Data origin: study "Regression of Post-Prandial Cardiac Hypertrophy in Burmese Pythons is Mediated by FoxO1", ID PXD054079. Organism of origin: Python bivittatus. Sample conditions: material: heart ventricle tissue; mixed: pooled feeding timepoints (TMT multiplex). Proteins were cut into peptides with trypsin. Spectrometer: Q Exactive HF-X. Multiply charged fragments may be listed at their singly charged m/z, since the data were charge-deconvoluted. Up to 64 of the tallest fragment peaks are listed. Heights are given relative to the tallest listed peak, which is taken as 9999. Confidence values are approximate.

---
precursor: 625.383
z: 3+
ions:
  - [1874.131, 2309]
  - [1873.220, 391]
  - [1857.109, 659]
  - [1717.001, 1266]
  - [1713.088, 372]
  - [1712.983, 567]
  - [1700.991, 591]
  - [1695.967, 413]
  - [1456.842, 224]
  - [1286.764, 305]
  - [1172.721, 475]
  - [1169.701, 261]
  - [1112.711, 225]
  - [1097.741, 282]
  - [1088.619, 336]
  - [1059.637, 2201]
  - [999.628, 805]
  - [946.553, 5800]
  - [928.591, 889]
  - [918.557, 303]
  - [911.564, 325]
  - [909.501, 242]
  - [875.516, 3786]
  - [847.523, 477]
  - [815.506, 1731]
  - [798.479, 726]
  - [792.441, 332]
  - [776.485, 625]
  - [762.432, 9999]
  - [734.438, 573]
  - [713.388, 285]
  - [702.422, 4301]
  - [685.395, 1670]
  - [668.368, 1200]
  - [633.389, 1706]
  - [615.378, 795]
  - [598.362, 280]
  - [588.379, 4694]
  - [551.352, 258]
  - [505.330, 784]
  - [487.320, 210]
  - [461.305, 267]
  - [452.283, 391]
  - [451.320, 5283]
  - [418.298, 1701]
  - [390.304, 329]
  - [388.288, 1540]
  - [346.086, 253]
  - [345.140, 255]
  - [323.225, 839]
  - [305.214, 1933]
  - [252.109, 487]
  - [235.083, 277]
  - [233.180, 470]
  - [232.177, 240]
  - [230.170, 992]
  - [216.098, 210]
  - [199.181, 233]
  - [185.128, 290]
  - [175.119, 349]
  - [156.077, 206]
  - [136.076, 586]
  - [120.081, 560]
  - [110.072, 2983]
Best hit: (+304.21)-LSQEIALINHK(+304.21), confident
Formula: C72[13C]14H146N18[15N]4O23
Intensity explained: 79%
Cleavages seen: 10 of 10
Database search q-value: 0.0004
Protein: E3 ubiquitin-protein ligase (DTX3L, A0A9F2RCH3)
Residues: 335-345
Observed mass: 1873.127 Da
Peak assignments: Imm-H at 110.072; IA internal at 185.128; SQ internal at 216.098; NH internal at 252.109; cleaved tag at 305.214; SQE internal at 345.140; a1 at 390.304; b1 at 418.298; y1 at 451.320; b2-H2O at 487.320; b2 at 505.330; y2 at 588.379; b3-H2O at 615.378; b3 at 633.389; y3-NH3 at 685.395; y3 at 702.422; a4 at 734.438; b4 at 762.432; y4-NH3 at 798.479; y4 at 815.506; a5 at 847.523; b5 at 875.516; y5-NH3 at 911.564; a6 at 918.557; y5 at 928.591; b6 at 946.553; y6 at 999.628; b7 at 1059.637; y7 at 1112.711; b8 at 1172.721; b9 at 1286.764; y10 at 1456.842; precursor at 1874.131